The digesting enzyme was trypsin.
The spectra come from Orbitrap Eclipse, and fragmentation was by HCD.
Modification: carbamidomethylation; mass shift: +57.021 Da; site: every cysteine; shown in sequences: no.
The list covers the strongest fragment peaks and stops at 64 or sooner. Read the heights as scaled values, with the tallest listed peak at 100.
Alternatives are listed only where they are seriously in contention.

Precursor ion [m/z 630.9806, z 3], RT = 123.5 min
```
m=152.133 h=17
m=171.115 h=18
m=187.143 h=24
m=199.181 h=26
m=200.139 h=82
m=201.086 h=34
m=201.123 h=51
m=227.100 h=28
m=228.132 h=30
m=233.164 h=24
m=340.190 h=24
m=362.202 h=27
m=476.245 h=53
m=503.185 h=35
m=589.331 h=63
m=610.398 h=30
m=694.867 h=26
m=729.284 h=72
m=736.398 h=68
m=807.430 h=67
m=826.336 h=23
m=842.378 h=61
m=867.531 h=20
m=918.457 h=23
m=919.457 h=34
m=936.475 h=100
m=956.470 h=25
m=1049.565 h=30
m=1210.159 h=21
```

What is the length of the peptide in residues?
Length: 16 residues.

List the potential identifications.
1. NLDCPELIEAFLNSQK (high)

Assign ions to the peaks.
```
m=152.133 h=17 unassigned
m=171.115 h=18 unassigned
m=187.143 h=24 unassigned
m=199.181 h=26 unassigned
m=200.139 h=82 a2
m=201.086 h=34 internal EA
m=201.123 h=51 unassigned
m=227.100 h=28 internal PE
m=228.132 h=30 b2
m=233.164 h=24 unassigned
m=340.190 h=24 unassigned
m=362.202 h=27 y3
m=476.245 h=53 y4
m=503.185 h=35 b4
m=589.331 h=63 y5
m=610.398 h=30 unassigned
m=694.867 h=26 y12++
m=729.284 h=72 b6
m=736.398 h=68 y6
m=807.430 h=67 y7
m=826.336 h=23 unassigned
m=842.378 h=61 b7
m=867.531 h=20 unassigned
m=918.457 h=23 y8-H2O
m=919.457 h=34 y8-NH3
m=936.475 h=100 y8
m=956.470 h=25 unassigned
m=1049.565 h=30 y9
m=1210.159 h=21 unassigned
```

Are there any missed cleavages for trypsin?
No, none.

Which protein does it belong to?
Chromobox protein-like 3 (I79_004410, G3H2J7), residues 74 to 89; it is shared, with other genes numbering 3.

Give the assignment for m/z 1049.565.
m/z 1049.565 represents y9, namely the last 9 residues (IEAFLNSQK), charge 1+.

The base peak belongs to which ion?
The m/z 936.475 peak is y8, meaning the last 8 residues (EAFLNSQK), charge 1+.